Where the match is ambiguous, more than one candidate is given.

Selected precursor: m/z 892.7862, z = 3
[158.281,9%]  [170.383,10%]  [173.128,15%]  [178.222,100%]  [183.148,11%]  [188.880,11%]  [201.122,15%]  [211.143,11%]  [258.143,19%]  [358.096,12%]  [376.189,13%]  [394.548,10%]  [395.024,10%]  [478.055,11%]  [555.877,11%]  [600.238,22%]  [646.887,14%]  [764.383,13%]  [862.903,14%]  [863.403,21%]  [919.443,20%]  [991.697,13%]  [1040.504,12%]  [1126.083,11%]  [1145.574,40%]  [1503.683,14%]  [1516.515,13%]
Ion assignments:
- 173.128: a2
- 201.122: b2
- 258.143: b3
- 862.903: y17++
- 863.403: y17++ 13C
- 919.443: y18++
- 1040.504: y20++
- 1145.574: y22++
Plausible peptides:
1) SLGEPIIELGSTVDDAAGEAYDKVAR, probability 0.60
Measured neutral mass: 2675.337 Da

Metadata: Species sampled: Mycolicibacterium smegmatis. Protein digestion was performed with trypsin. Spectra from Orbitrap Fusion Lumos, fragmentation method HCD.